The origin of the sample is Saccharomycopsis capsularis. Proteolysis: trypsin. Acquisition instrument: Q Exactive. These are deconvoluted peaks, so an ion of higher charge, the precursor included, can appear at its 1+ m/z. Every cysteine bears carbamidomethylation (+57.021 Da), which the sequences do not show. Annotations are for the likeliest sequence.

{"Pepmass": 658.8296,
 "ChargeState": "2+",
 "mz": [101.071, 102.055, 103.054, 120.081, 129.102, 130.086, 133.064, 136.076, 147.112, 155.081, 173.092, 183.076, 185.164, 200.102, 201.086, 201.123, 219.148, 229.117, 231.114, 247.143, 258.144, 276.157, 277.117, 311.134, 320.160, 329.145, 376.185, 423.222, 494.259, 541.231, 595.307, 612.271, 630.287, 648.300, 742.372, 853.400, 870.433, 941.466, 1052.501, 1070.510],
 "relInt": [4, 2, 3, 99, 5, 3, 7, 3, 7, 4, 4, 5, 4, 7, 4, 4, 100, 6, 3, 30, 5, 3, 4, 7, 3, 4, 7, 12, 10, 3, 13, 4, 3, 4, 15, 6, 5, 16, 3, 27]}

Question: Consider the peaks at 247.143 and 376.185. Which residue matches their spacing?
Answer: A residue mass of 129.043, that of glutamate (E), matches the observed gap of 129.042.

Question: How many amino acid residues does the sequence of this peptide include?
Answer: Residue count: 11.

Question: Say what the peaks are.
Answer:
  147.112 y(1) +K
  276.157 y(2) +E
  423.222 y(3) +F
  494.259 y(4) +A
  595.307 y(5) +T
  742.372 y(6) +F
  870.433 y(7) +Q
  941.466 y(8) +A
  1070.510 y(9) +E
  247.143 b(2) +FV
  376.185 b(3) +E
  129.102 y(1)-H2O
  130.086 y(1)-NH3
  258.144 y(2)-H2O
  853.400 y(7)-NH3
  1052.501 y(9)-H2O
  219.148 a(2)
  155.081 internal-TA-H2O
  173.092 internal-TA
  183.076 internal-EA-H2O
  200.102 internal-AQ
  201.086 internal-EA
  201.123 internal-VE-CO
  229.117 internal-VE
  277.117 internal-FE
  311.134 internal-EAQ-H2O
  320.160 internal-FTA
  329.145 internal-EAQ
  101.071 immonium Q
  102.055 immonium E
  120.081 immonium F

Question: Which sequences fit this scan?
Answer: FVEAQFTAFEK
How sure: confident, 99%

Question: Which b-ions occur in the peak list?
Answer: b2 and b3.

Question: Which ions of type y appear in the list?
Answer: y1, y2, y3, y4, y5, y6, y7, y8 and y9.